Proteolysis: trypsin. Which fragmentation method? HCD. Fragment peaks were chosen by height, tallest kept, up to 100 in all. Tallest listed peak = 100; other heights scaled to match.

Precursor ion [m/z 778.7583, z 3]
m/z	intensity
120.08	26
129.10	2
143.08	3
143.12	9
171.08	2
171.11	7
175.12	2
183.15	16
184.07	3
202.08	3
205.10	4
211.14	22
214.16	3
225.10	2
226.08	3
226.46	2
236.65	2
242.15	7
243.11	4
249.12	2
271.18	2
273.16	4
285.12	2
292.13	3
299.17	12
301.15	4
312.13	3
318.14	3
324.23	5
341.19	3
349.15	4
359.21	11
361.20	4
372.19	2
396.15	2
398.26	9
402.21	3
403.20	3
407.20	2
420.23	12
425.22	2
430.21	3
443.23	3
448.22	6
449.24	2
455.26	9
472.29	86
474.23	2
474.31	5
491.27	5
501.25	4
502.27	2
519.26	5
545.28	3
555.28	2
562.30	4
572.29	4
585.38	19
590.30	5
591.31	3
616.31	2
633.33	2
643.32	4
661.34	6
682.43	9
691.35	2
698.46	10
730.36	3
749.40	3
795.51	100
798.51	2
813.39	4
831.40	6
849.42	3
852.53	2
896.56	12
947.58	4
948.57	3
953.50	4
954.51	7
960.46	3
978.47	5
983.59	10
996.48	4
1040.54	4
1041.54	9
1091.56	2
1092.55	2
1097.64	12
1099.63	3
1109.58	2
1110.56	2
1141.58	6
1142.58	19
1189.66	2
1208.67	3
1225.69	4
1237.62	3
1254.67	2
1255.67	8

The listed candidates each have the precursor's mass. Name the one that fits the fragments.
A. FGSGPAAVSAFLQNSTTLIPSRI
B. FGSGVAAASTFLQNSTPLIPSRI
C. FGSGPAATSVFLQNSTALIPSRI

Choice B, FGSGVAAASTFLQNSTPLIPSRI. Matched fragment ions of the b and y series: 7 for A, 21 for B and 7 for C.

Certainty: 0.90
Annotation: 120.08 = imm F; 143.08 = internal-AA; 143.12 = internal-VA-CO; 171.11 = internal-VA; 183.15 = internal-PL-CO; 184.07 = internal-NS-H2O; 202.08 = internal-NS; 205.10 = b2; 211.14 = internal-PL; 214.16 = internal-LQ-CO; 236.65 = y4++; 242.15 = internal-LQ; 243.11 = internal-QN; 249.12 = internal-TF; 271.18 = y2-NH3; 292.13 = b3; 299.17 = internal-GVAA; 301.15 = internal-GSGV; 324.23 = internal-PLI; 341.19 = internal-PSR; 349.15 = b4; 398.26 = y7++; 407.20 = internal-ASTF; 420.23 = a5; 430.21 = b5-H2O; 443.23 = internal-LQNS; 448.22 = b5; 455.26 = y4-NH3; 472.29 = y4; 501.25 = b6-H2O; 519.26 = b6; 562.30 = a7; 572.29 = b7-H2O; 585.38 = y5; 590.30 = b7; 633.33 = a8; 643.32 = b8-H2O; 661.34 = b8; 698.46 = y6; 730.36 = b9-H2O; 795.51 = y7; 831.40 = b10-H2O; 849.42 = b10; 896.56 = y8; 978.47 = b11-H2O; 983.59 = y9; 996.48 = b11; 1091.56 = b12-H2O; 1097.64 = y10; 1109.58 = b12; 1208.67 = y11-NH3; 1225.69 = y11; 1237.62 = b13